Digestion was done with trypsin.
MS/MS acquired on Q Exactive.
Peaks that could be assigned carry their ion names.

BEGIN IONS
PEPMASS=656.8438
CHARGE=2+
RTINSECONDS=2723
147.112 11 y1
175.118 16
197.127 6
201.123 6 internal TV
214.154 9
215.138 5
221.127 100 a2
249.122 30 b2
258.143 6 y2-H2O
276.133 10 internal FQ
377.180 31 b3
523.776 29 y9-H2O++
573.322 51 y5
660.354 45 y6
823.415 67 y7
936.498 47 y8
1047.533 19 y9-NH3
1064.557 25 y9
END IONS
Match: TFQLYSPTVEK - 99%
Mods: none; Molecular formula: C61H93N13O19; Explained intensity: 93%; Measured neutral mass: 1311.673 Da; Residues the ladder does not order: T1-F2, P7-E10